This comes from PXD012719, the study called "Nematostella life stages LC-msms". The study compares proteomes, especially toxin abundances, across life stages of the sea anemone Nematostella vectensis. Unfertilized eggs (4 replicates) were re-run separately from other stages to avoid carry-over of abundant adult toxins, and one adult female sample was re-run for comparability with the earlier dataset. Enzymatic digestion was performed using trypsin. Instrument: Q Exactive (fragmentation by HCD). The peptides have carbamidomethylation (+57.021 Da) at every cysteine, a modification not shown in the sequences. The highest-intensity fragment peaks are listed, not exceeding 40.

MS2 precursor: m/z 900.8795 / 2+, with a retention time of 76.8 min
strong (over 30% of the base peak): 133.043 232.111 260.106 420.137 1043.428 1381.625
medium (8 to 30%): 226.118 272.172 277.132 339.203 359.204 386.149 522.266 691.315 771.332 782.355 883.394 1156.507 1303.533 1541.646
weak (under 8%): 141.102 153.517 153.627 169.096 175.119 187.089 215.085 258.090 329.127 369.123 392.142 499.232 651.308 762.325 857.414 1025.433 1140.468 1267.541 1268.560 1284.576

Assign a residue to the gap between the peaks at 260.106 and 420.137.
They sit 160.031 apart, and that matches cysteine (C) with carbamidomethylation (residue mass 160.031).

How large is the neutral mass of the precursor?
The value is 1799.744 Da, the product of (m/z − 1.00728) and 2.

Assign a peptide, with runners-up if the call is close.
CVCPQICTMEYSPR 0.99

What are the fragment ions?
* 133.043 = a1
* 175.119 = y1
* 226.118 = int. PQ
* 232.111 = a2
* 258.090 = int. CP
* 260.106 = b2
* 272.172 = y2
* 339.203 = int. PQI
* 359.204 = y3
* 386.149 = int. CPQ
* 392.142 = a3
* 420.137 = b3
* 499.232 = int. CPQI
* 522.266 = y4
* 651.308 = y5
* 691.315 = y11(2+)
* 762.325 = y12-H2O(2+)
* 771.332 = y12(2+)
* 782.355 = y6
* 883.394 = y7
* 1043.428 = y8
* 1156.507 = y9
* 1267.541 = y10-NH3
* 1284.576 = y10
* 1381.625 = y11
* 1541.646 = y12

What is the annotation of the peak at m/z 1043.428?
mz=1043.428; ion=y8; description=the last 8 residues (CTMEYSPR), charge 1+

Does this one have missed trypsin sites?
None.

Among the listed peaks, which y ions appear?
y1, y2, y3, y4, y5, y6, y7, y8, y9, y10, y11 and y12.